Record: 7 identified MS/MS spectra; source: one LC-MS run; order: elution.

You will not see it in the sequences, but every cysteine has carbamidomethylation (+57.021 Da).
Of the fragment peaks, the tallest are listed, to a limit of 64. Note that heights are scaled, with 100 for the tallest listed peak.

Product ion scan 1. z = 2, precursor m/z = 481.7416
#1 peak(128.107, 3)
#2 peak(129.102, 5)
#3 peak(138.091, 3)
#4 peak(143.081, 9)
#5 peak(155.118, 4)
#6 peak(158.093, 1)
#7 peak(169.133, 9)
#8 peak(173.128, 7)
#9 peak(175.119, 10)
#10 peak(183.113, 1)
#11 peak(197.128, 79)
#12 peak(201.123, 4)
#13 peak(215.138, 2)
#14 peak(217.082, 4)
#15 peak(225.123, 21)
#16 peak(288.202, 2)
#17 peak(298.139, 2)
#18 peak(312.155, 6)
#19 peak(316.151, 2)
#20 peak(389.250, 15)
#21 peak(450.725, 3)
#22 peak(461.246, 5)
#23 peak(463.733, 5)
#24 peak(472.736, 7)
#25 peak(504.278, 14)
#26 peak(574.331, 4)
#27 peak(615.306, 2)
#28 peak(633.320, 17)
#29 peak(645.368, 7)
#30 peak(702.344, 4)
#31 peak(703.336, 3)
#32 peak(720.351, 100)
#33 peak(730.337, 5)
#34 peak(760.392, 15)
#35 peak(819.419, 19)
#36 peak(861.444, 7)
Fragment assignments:
175.119 → y1 +R
288.202 → y2 +I
389.250 → y3 +T
504.278 → y4 +D
633.320 → y5 +E
720.351 → y6 +S
819.419 → y7 +V
158.093 → y1-NH3
615.306 → y5-H2O
702.344 → y6-H2O
225.123 → b2-H2O
312.155 → b3-H2O
215.138 → a2
472.736 → p-H2O 2+
217.082 → SE internal
298.139 → VSE-H2O internal
316.151 → VSE internal
Top candidate: (ac)-TVSEDTIR
Conf.: 99%
Elemental formula: C39H67N11O17 | Monoisotopic mass: 961.4716 Da | Share of listed intensity explained: 56% | Cleavages seen: 7 of 7 | Protein match: Ribosome-recycling factor, mitochondrial (MRRF, Q96E11) | Taxon: Homo sapiens | Residues whose order the peaks leave open: none

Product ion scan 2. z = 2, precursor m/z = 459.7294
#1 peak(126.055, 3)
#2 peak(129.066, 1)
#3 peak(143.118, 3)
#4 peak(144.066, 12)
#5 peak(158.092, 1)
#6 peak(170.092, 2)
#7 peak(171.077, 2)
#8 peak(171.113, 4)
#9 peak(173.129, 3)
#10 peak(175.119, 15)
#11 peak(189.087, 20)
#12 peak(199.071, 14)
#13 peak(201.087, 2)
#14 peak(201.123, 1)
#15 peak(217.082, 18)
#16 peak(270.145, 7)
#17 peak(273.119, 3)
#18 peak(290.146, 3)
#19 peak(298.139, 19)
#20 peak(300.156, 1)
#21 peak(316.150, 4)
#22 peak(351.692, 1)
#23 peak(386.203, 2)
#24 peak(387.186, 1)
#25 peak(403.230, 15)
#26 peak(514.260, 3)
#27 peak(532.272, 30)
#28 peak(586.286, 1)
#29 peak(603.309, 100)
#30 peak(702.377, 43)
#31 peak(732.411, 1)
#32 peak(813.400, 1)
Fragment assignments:
175.119 → y1 +R
290.146 → y2 +D
403.230 → y3 +L
532.272 → y4 +E
603.309 → y5 +A
702.377 → y6 +V
351.692 → y6 2+
217.082 → b2 +DT
316.150 → b3 +V
387.186 → b4 +A
158.092 → y1-NH3
273.119 → y2-NH3
386.203 → y3-NH3
514.260 → y4-H2O
586.286 → y5-NH3
199.071 → b2-H2O
298.139 → b3-H2O
189.087 → a2
143.118 → VA-CO internal
171.113 → VA internal
173.129 → TV-CO internal
201.087 → AE internal
201.123 → TV internal
300.156 → VAE internal
Top candidate: DTVAELDR
Conf.: 99%
Elemental formula: C37H63N11O16 | Monoisotopic mass: 917.4454 Da | Share of listed intensity explained: 91% | Cleavages seen: 6 of 7 | Protein match: Ribosome-recycling factor, mitochondrial (MRRF, Q96E11) | Taxon: Homo sapiens | Residues whose order the peaks leave open: D1-T2

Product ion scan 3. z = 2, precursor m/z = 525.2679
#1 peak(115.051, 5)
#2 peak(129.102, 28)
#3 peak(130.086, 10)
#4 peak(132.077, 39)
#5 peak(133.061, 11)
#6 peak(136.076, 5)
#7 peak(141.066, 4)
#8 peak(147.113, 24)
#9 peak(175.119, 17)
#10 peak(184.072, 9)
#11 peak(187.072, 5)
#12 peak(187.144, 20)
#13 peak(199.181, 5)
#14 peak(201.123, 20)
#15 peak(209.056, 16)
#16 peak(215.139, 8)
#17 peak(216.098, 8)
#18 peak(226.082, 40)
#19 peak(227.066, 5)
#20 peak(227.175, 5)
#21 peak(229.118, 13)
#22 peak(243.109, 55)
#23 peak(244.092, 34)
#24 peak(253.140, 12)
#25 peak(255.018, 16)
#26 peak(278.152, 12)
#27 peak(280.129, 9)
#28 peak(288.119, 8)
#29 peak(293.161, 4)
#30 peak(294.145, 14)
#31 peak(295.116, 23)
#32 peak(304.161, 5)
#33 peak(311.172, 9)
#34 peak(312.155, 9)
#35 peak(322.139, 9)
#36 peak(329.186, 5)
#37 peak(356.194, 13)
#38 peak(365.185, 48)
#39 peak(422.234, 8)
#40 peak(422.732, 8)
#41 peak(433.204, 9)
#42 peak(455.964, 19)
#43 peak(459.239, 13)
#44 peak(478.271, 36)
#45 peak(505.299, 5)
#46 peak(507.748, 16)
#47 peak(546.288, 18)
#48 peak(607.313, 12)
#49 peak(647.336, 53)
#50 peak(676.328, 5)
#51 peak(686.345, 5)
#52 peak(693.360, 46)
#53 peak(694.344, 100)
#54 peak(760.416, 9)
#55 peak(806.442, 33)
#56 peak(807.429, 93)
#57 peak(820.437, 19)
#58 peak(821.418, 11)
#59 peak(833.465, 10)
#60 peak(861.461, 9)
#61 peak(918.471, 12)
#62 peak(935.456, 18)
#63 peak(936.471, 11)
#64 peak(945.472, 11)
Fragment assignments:
147.113 → y1 +K
278.152 → y2 +M
365.185 → y3 +S
478.271 → y4 +I
607.313 → y5 +Q(deam)
304.161 → y5 2+
694.344 → y6 +S
807.429 → y7 +I
243.109 → b2 +NQ
356.194 → b3 +I
129.102 → y1-H2O
130.086 → y1-NH3
676.328 → y6-H2O
459.239 → y8-H2O 2+
226.082 → b2-NH3
201.123 → IS internal
Top candidate: NQISQ(deam)ISMK
Conf.: 99%
Elemental formula: C43H76N12O16S | Monoisotopic mass: 1048.5223 Da | Share of listed intensity explained: 44% | Cleavages seen: 7 of 8 | Protein match: Ribosome-recycling factor, mitochondrial (MRRF, Q96E11) | Taxon: Homo sapiens | Residues whose order the peaks leave open: N1-Q2

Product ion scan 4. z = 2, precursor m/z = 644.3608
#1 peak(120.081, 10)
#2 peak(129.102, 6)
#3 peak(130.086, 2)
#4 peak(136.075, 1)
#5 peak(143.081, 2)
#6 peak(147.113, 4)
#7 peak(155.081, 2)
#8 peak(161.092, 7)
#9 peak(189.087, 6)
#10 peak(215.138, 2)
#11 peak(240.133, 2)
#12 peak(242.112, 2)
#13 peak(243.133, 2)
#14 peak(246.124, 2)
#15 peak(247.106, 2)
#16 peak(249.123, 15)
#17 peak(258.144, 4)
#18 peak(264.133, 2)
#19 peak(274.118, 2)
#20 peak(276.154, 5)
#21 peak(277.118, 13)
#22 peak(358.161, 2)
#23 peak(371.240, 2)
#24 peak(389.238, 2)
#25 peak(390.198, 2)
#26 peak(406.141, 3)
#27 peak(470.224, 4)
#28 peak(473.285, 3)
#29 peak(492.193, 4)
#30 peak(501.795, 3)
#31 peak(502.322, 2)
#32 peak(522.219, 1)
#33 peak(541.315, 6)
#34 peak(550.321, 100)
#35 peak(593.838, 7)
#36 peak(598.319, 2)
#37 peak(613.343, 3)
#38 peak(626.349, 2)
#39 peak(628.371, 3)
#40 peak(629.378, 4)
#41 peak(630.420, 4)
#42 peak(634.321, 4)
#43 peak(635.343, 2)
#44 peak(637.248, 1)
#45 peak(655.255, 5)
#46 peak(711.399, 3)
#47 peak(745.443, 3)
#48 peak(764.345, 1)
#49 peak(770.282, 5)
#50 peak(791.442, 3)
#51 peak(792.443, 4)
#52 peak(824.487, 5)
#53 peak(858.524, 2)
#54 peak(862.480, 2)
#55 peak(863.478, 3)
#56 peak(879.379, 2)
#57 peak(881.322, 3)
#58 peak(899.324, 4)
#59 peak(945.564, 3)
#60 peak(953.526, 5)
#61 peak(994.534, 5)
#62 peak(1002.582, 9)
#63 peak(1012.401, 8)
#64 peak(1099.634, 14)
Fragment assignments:
389.238 → y4
502.322 → y5 +I
630.420 → y6 +K
745.443 → y7 +D
858.524 → y8 +L
945.564 → y9 +S
473.285 → y9 2+
1002.582 → y10 +G
501.795 → y10 2+
1099.634 → y11 +P
550.321 → y11 2+
593.838 → y12 2+ +S
189.087 → b2 +TS
541.315 → y11-H2O 2+
161.092 → a2
258.144 → a3
155.081 → PG internal
242.112 → SPG internal
470.224 → PGSLD internal
598.319 → PGSLDK internal
Top candidate: TSPGSLDKIAVVT
Conf.: 99%
Elemental formula: C56H98N14O20 | Monoisotopic mass: 1286.7082 Da | Share of listed intensity explained: 54% | Cleavages seen: 9 of 12 | Protein match: Ribosome-recycling factor, mitochondrial (MRRF, Q96E11) | Taxon: Homo sapiens | Residues whose order the peaks leave open: A10-T13

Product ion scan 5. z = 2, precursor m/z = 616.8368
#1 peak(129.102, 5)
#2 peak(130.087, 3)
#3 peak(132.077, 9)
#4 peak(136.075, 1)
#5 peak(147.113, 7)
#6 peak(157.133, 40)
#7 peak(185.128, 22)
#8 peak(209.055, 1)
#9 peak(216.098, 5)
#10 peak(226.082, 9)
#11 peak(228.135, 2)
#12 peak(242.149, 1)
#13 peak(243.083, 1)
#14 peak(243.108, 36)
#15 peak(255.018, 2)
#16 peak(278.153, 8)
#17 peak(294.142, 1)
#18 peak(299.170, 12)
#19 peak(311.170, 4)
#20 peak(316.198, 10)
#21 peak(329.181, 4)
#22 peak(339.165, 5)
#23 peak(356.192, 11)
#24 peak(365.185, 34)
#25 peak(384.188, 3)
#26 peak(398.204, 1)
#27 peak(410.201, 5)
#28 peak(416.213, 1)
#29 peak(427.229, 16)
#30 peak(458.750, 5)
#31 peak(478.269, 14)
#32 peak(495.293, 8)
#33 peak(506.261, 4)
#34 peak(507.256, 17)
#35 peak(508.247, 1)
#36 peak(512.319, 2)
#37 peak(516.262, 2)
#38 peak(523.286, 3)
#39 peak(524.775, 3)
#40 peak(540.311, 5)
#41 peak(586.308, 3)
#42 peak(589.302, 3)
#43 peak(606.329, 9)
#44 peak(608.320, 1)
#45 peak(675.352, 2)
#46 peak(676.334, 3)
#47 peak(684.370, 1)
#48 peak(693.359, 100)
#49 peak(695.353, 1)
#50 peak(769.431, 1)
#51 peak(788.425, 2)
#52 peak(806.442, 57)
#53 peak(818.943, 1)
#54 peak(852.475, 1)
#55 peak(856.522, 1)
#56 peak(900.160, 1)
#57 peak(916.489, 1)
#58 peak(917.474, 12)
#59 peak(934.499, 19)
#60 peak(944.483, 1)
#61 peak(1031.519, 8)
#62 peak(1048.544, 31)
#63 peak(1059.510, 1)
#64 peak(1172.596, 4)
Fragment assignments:
147.113 → y1 +K
278.153 → y2 +M
365.185 → y3 +S
478.269 → y4 +I
606.329 → y5 +Q
693.359 → y6 +S
806.442 → y7 +I
934.499 → y8 +Q
1048.544 → y9 +N
524.775 → y9 2+
185.128 → b2 +AL
299.170 → b3 +N
427.229 → b4 +Q
540.311 → b5 +I
129.102 → y1-H2O
130.087 → y1-NH3
589.302 → y5-NH3
675.352 → y6-H2O
676.334 → y6-NH3
788.425 → y7-H2O
916.489 → y8-H2O
917.474 → y8-NH3
458.750 → y8-H2O 2+
1031.519 → y9-NH3
516.262 → y9-NH3 2+
410.201 → b4-NH3
523.286 → b5-NH3
157.133 → a2
512.319 → a5
608.320 → p-NH3 2+
216.098 → SQ internal
228.135 → LN internal
242.149 → QI internal
243.108 → NQ internal
311.170 → QIS-H2O internal
329.181 → QIS internal
356.192 → LNQ internal
416.213 → SQIS internal
Top candidate: ALNQISQISMK
Conf.: 99%
Elemental formula: C52H93N15O17S | Monoisotopic mass: 1231.6595 Da | Share of listed intensity explained: 84% | Cleavages seen: 9 of 10 | Protein match: Ribosome-recycling factor, mitochondrial (MRRF, Q96E11) | Taxon: Homo sapiens | Residues whose order the peaks leave open: A1-L2

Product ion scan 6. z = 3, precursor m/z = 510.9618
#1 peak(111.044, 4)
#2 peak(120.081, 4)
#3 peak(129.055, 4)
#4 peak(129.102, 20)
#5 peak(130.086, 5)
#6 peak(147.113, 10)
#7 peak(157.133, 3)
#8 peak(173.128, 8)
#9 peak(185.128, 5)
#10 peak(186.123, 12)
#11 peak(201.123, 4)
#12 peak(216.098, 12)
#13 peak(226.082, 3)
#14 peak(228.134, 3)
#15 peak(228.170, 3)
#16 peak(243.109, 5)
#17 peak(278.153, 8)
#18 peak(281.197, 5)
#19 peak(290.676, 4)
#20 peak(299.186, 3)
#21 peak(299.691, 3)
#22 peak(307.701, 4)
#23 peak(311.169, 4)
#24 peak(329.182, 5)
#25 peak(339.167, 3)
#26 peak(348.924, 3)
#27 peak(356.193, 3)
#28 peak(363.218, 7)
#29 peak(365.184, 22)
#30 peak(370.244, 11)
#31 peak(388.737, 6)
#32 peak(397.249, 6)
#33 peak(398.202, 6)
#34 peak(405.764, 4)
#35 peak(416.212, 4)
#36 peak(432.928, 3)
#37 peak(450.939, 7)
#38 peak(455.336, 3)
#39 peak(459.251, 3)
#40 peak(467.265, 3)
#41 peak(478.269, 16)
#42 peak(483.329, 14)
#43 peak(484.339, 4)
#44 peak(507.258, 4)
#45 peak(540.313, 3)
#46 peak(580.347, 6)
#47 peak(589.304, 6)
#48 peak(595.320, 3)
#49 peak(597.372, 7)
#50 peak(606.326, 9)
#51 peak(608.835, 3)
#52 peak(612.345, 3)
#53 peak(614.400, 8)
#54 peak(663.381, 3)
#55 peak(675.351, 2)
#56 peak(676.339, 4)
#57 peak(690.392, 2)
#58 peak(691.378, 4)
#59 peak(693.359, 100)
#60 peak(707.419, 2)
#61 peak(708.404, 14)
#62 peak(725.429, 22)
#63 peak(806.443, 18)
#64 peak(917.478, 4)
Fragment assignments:
147.113 → y1 +K
278.153 → y2 +M
365.184 → y3 +S
478.269 → y4 +I
606.326 → y5 +Q
693.359 → y6 +S
806.443 → y7 +I
186.123 → b2 +GK
370.244 → b4 +LA
483.329 → b5 +L
597.372 → b6 +N
299.186 → b6 2+
725.429 → b7 +Q
363.218 → b7 2+
129.102 → y1-H2O
130.086 → y1-NH3
589.304 → y5-NH3
675.351 → y6-H2O
676.339 → y6-NH3
917.478 → y8-NH3
281.197 → b3-H2O
580.347 → b6-NH3
290.676 → b6-NH3 2+
707.419 → b7-H2O
708.404 → b7-NH3
455.336 → a5
157.133 → LA-CO internal
173.128 → IS-CO internal
185.128 → LA internal
201.123 → IS internal
216.098 → SQ internal
228.134 → LN internal
243.109 → NQ internal
311.169 → QIS-H2O internal
329.182 → QIS internal
356.193 → LNQ internal
416.212 → SQIS internal
Top candidate: GKLALNQISQISMK
Conf.: 99%
Elemental formula: C66H119N19O20S | Monoisotopic mass: 1529.8599 Da | Share of listed intensity explained: 78% | Cleavages seen: 11 of 13 | Protein match: Ribosome-recycling factor, mitochondrial (MRRF, Q96E11) | Taxon: Homo sapiens | Residues whose order the peaks leave open: G1-K2, L3-A4

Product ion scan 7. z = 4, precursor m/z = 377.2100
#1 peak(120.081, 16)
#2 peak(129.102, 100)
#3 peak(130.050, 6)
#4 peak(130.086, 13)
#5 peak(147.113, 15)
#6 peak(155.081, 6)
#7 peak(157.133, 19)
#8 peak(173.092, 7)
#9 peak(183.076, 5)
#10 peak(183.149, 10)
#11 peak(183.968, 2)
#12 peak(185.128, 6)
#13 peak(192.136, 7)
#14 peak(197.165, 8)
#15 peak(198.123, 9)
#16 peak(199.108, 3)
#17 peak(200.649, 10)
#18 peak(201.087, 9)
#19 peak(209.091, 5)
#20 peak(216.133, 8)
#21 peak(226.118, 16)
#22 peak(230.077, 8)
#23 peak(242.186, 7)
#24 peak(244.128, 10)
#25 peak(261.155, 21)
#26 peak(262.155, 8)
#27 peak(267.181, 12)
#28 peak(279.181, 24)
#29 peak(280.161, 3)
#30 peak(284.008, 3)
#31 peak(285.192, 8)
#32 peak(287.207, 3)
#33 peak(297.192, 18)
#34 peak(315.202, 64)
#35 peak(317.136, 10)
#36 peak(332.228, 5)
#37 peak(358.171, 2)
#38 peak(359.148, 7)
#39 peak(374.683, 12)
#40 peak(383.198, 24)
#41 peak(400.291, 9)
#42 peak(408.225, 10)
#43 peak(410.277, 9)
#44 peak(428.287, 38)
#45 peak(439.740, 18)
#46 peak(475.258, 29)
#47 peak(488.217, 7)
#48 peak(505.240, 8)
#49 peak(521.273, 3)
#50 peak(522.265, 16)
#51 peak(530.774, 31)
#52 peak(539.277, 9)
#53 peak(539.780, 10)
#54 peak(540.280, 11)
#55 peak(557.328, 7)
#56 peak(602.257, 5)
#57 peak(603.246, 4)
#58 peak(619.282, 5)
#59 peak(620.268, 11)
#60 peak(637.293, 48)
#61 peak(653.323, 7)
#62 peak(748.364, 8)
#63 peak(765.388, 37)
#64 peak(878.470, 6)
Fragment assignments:
147.113 → y1 +K
261.155 → y2 +N
408.225 → y3 +F
522.265 → y4 +N
637.293 → y5 +D
765.388 → y6 +K
383.198 → y6 2+
878.470 → y7 +L
439.740 → y7 2+
475.258 → y8 2+ +A
539.780 → y9 2+ +E
216.133 → b2 +KS
315.202 → b3 +V
428.287 → b4 +I
557.328 → b5 +E
129.102 → y1-H2O
130.086 → y1-NH3
244.128 → y2-NH3
505.240 → y4-NH3
619.282 → y5-H2O
620.268 → y5-NH3
748.364 → y6-NH3
374.683 → y6-NH3 2+
530.774 → y9-H2O 2+
198.123 → b2-H2O
199.108 → b2-NH3
297.192 → b3-H2O
410.277 → b4-H2O
287.207 → a3
400.291 → a4
157.133 → AL-CO internal
173.092 → EA-CO internal
183.076 → EA-H2O internal
185.128 → AL internal
201.087 → EA internal
230.077 → DN internal
242.186 → LK internal
358.171 → KDN internal
120.081 → immonium F
540.280 → y9 2+ M+1
Top candidate: KSVIEALKDNFNK
Conf.: 90%
Elemental formula: C67H112N18O21 | Monoisotopic mass: 1504.8249 Da | Share of listed intensity explained: 79% | Cleavages seen: 11 of 12 | Protein match: Ribosome-recycling factor, mitochondrial (MRRF, Q96E11) | Taxon: Homo sapiens | Residues whose order the peaks leave open: K1-S2

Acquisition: Sample species: Homo sapiens. These are HCD spectra.